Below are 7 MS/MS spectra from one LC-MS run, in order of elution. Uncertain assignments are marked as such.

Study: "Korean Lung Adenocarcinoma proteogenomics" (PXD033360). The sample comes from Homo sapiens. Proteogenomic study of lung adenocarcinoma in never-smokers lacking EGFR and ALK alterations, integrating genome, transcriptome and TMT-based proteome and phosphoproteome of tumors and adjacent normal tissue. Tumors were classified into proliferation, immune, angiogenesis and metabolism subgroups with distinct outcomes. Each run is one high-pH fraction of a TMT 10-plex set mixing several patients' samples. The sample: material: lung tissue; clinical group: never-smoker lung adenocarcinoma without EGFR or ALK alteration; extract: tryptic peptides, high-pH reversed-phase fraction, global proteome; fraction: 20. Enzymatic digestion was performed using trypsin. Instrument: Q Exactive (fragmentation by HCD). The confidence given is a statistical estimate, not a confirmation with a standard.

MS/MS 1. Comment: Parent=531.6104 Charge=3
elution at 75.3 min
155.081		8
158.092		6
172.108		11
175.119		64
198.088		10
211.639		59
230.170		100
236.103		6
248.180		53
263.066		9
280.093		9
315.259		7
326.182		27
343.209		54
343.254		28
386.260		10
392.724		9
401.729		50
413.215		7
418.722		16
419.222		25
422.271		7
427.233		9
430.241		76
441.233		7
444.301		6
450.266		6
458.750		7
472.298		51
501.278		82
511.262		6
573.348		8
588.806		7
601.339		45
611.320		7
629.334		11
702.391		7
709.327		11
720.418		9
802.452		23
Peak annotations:
m/z 175.119: y1 +R
m/z 343.209: y3 +PA
m/z 172.108: y3^2+
m/z 430.241: y4 +S
m/z 501.278: y5 +A
m/z 629.334: y6 +Q
m/z 343.254: b1 +[TMT6plex]-I
m/z 472.298: b2 +E
m/z 601.339: b3 +E
m/z 702.391: b4 +T
m/z 158.092: y1-17
m/z 326.182: y3-17
m/z 413.215: y4-17
m/z 315.259: a1
m/z 444.301: a2
m/z 573.348: a3
m/z 230.170: whole tag
First choice: [TMT6plex]-IEETM[Oxidation]NQASPAR isolated at M+1
How sure: 85%
Close rivals: n/a
Modifications: a TMT 6/10/11-plex tag on the N-terminus and oxidation on M5
Molecular formula: C62[13C]4H111N18[15N]O24S
Calculated mass: 1590.7875 Da
Protein's organism: Homo sapiens

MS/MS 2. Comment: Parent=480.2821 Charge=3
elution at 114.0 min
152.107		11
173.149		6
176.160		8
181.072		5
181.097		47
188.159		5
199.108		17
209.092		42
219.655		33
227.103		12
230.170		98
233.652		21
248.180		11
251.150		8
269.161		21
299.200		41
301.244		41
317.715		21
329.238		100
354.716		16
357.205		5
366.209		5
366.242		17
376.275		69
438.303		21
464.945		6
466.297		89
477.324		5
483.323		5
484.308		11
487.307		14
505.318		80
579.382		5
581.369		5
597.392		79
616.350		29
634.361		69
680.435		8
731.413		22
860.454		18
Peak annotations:
m/z 376.275: y1 +K[TMT6plex]
m/z 505.318: y2 +E
m/z 634.361: y3 +E
m/z 731.413: y4 +P
m/z 366.209: y4^2+
m/z 860.454: y5 +T[Formyl]
m/z 329.238: b1 +[TMT6plex]-V
m/z 466.297: b2 +H
m/z 233.652: b2^2+
m/z 579.382: b3 +L
m/z 354.716: b4^2+ +T[Formyl]
m/z 487.307: y2-18
m/z 616.350: y3-18
m/z 357.205: y4-18^2+
m/z 301.244: a1
m/z 438.303: a2
m/z 199.108: internal T[Formyl]P-28
m/z 209.092: internal T[Formyl]P-18
m/z 227.103: internal T[Formyl]P
m/z 251.150: internal HL
m/z 230.170: whole tag
First choice: [TMT6plex]-VHLT[Formyl]PEEK[TMT6plex]
How sure: 90%
Close rivals: n/a
Modifications: a TMT 6/10/11-plex tag on the N-terminus, formylation on T4 and a TMT 6/10/11-plex tag on K8
Molecular formula: C59[13C]8H109N13[15N]2O19
Calculated mass: 1437.8233 Da

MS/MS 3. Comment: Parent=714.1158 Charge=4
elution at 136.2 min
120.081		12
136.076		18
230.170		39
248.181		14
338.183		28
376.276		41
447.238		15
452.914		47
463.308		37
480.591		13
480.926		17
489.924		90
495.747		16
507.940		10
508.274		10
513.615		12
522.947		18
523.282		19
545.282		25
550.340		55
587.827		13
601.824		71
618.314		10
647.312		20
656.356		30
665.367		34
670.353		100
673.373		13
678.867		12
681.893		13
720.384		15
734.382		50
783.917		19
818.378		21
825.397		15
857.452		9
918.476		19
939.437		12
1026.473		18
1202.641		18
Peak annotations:
m/z 376.276: y1 +K[TMT6plex]
m/z 463.308: y2 +S
m/z 550.340: y3 +S
m/z 665.367: y4 +D
m/z 825.397: y5 +C[Carbamidomethyl]
m/z 939.437: y6 +N
m/z 1026.473: y7 +S
m/z 618.314: b3 +[TMT6plex]-C[Carbamidomethyl]LD
m/z 495.747: b6^2+ +RSE
m/z 545.282: b7^2+ +V
m/z 1202.641: b8 +L
m/z 601.824: b8^2+
m/z 670.353: b9^2+ +H
m/z 447.238: b9^3+
m/z 734.382: b10^2+ +Q
m/z 489.924: b10^3+
m/z 783.917: b11^2+ +V
m/z 522.947: b11^3+
m/z 857.452: b12^2+ +F
m/z 120.081: F immonium
m/z 230.170: whole tag
m/z 523.282: b11^3+ isotope
First choice: [TMT6plex]-C[Carbamidomethyl]LDRSEVLHQVFISNC[Carbamidomethyl]DSSK[TMT6plex] isolated at M+1
How sure: 99%
Close rivals: n/a
Modifications: a TMT 6/10/11-plex tag on the N-terminus, carbamidomethylation on C1, carbamidomethylation on C16 and a TMT 6/10/11-plex tag on K20
Molecular formula: C115[13C]8H200N32[15N]2O39S2
Calculated mass: 2851.4362 Da
Protein's organism: Homo sapiens

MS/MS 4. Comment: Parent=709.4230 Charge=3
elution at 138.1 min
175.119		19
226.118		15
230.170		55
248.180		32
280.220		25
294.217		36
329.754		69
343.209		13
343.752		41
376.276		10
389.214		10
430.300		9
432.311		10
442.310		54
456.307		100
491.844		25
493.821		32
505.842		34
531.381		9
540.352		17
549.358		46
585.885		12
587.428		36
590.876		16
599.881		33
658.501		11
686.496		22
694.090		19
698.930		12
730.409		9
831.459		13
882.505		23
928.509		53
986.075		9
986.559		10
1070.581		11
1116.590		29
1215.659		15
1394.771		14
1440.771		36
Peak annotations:
m/z 175.119: y1 +R
m/z 389.214: y3 +VS[Formyl]
m/z 730.409: y6 +LVE
m/z 831.459: y7 +T
m/z 928.509: y8 +P
m/z 1116.590: y10 +ST
m/z 1215.659: y11 +V
m/z 1440.771: y13 +PQ
m/z 587.428: b1 +[TMT6plex]-K[TMT6plex]
m/z 294.217: b1^2+
m/z 686.496: b2 +V
m/z 343.752: b2^2+
m/z 456.307: b4^2+ +PQ
m/z 505.842: b5^2+ +V
m/z 549.358: b6^2+ +S
m/z 599.881: b7^2+ +T
m/z 698.930: b9^2+ +PT
m/z 540.352: b6-18^2+
m/z 590.876: b7-18^2+
m/z 658.501: a2
m/z 226.118: internal PQ
m/z 230.170: whole tag
First choice: [TMT6plex]-K[TMT6plex]VPQVSTPTLVEVS[Formyl]R
How sure: 85%
Close rivals: n/a
Modifications: a TMT 6/10/11-plex tag on the N-terminus, a TMT 6/10/11-plex tag on K1 and formylation on S14
Molecular formula: C89[13C]8H166N22[15N]2O28
Calculated mass: 2125.2512 Da

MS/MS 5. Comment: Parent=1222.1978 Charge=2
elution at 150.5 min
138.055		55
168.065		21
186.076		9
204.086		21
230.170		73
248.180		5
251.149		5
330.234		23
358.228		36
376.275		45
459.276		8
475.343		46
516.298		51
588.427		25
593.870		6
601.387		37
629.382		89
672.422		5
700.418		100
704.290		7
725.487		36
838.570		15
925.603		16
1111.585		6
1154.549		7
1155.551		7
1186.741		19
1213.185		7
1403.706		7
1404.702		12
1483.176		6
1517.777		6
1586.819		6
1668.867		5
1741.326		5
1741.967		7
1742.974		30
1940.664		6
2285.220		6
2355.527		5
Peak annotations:
m/z 376.275: y1 +K[TMT6plex]
m/z 475.343: y2 +V
m/z 588.427: y3 +I
m/z 725.487: y4 +H
m/z 838.570: y5 +L
m/z 925.603: y6 +S
m/z 1741.967: y13
m/z 358.228: b1 +[TMT6plex]-Q
m/z 459.276: b2 +T
m/z 516.298: b3 +G
m/z 629.382: b4 +L
m/z 700.418: b5 +A
m/z 1111.585: b9
m/z 1403.706: b11 +YE
m/z 330.234: a1
m/z 601.387: a4
m/z 672.422: a5
m/z 251.149: internal LH
m/z 704.290: internal PGQEYE
m/z 230.170: whole tag
m/z 1404.702: b11 isotope
m/z 1742.974: y13 isotope
First choice: [TMT6plex]-QTGLAPGQEYEISLHIVK[TMT6plex] isolated at M+2
How sure: 99%
Close rivals: n/a
Modifications: a TMT 6/10/11-plex tag on the N-terminus and a TMT 6/10/11-plex tag on K18
Molecular formula: C105[13C]8H183N25[15N]2O32
Calculated mass: 2440.3732 Da
Protein's organism: Homo sapiens

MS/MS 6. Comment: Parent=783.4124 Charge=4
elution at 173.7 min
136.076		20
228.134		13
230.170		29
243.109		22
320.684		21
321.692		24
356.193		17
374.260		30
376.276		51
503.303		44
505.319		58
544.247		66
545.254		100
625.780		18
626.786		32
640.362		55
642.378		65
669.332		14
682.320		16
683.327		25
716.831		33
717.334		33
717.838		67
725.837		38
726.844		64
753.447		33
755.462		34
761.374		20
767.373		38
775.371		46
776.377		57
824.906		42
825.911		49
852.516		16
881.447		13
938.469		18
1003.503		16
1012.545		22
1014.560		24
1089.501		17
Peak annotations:
m/z 376.276: y1 +K[TMT6plex]
m/z 505.319: y2 +E
m/z 642.378: y3 +H
m/z 321.692: y3^2+
m/z 755.462: y4 +L
m/z 1014.560: y6 +C[Carbamidomethyl]V
m/z 544.247: b7^2+
m/z 625.780: b8^2+ +Y
m/z 682.320: b9^2+ +L
m/z 725.837: b10^2+ +S
m/z 775.371: b11^2+ +V
m/z 824.906: b12^2+ +V
m/z 881.447: b13^2+ +L
m/z 938.469: b14^2+ +N
m/z 716.831: b10-18^2+
m/z 228.134: internal LN
m/z 243.109: internal NQ
m/z 356.193: internal LNQ
m/z 136.076: Y immonium
m/z 230.170: whole tag
m/z 717.334: b10-18^2+ isotope
First choice: [TMT6plex]-RM[Oxidation]PC[Carbamidomethyl]AED[Dehydrated]YLSVVLNQLC[Carbamidomethyl]VLHEK[TMT6plex]
How sure: 55%
Close rivals: [TMT6plex]-RM[Oxidation]PC[Carbamidomethyl]AE[Dehydrated]DYLSVVLNQLC[Carbamidomethyl]VLHEK[TMT6plex] (confidence 25%); [TMT6plex]-RMP[Oxidation]C[Carbamidomethyl]AE[Dehydrated]DYLSVVLNQLC[Carbamidomethyl]VLHEK[TMT6plex] (confidence 5%)
Protein's organism: Homo sapiens

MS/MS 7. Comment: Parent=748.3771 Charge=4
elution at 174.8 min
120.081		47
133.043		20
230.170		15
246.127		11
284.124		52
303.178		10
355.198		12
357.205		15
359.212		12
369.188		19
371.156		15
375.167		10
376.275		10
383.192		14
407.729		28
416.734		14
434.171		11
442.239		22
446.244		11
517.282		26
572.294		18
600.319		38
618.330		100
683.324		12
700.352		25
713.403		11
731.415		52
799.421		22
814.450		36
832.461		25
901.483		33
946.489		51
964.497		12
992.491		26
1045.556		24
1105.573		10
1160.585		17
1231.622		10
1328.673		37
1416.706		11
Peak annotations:
m/z 303.178: y2 +QR
m/z 359.212: b1 +[TMT6plex]-E
m/z 446.244: b2 +S
m/z 517.282: b3 +A
m/z 618.330: b4 +T
m/z 731.415: b5 +I
m/z 832.461: b6 +T
m/z 992.491: b7 +C[Carbamidomethyl]
m/z 1105.573: b8 +L
m/z 572.294: y4-64
m/z 700.352: y5-64
m/z 799.421: y6-64
m/z 946.489: y7-64
m/z 1045.556: y8-64
m/z 1160.585: y9-64
m/z 1231.622: y10-64
m/z 1328.673: y11-64
m/z 600.319: b4-18
m/z 713.403: b5-18
m/z 814.450: b6-18
m/z 964.497: a7
m/z 284.124: internal PAD
m/z 371.156: internal SPAD
m/z 375.167: internal ITC[Carbamidomethyl]
m/z 383.192: internal PADV
m/z 120.081: F immonium
m/z 133.043: C(cam) immonium
m/z 230.170: whole tag
First choice: [TMT6plex]-ESATITC[Carbamidomethyl]LVTGFSPADVFVQWM[Oxidation]QR isolated at M+2
How sure: 85%
Close rivals: n/a
Modifications: a TMT 6/10/11-plex tag on the N-terminus, carbamidomethylation on C7 and oxidation on M22
Molecular formula: C130[13C]4H207N32[15N]O40S2
Calculated mass: 2987.4724 Da